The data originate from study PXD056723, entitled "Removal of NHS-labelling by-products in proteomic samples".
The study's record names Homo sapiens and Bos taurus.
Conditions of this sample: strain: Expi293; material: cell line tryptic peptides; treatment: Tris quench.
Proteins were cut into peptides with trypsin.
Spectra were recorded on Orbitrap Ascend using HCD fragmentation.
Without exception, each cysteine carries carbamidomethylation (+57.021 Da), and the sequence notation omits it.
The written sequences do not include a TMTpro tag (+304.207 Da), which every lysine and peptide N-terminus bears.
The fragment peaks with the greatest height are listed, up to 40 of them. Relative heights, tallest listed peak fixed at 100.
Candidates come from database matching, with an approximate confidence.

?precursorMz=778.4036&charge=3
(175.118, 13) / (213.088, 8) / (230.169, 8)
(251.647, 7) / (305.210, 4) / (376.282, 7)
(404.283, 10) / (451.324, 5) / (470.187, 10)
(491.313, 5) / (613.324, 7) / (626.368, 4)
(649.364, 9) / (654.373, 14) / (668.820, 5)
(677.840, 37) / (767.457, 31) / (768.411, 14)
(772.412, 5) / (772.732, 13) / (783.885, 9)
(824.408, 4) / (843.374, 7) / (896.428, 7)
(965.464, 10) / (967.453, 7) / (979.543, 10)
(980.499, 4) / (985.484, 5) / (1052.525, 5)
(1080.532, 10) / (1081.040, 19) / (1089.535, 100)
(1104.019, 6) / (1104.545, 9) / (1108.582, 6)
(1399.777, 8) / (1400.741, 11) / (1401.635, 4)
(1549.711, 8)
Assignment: VSYIPDEQIAQGPENGRR
Estimated probability: 0.90
Error: -8.8 ppm
Backbone bonds with an ion: 8 of 17
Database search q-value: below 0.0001
Protein match: Insulin-like growth factor 2 mRNA-binding protein 1 (IGF2BP1, Q9NZI8)
Position in protein: 151-168
Species: Homo sapiens
Measured neutral mass: 2332.189 Da
Order taken from the database: P5-D6, Q8-E14, N15-R17
Ion assignments: 175.12 (y1), 213.09 (int. PD), 251.65 (y4(2+)), 376.28 (a1), 404.28 (b1), 470.19 (int. PDEQ), 491.31 (b2), 613.32 (y11(2+)), 654.37 (b3), 677.84 (y12(2+)), 767.46 (b4), 772.41 (prec-H2O(3+)), 772.73 (prec-NH3(3+)), 783.89 (y14(2+)), 896.43 (y8-NH3), 965.46 (y17(2+)), 967.45 (y9-NH3), 979.54 (b6), 1108.58 (b7), 1549.71 (y14-NH3)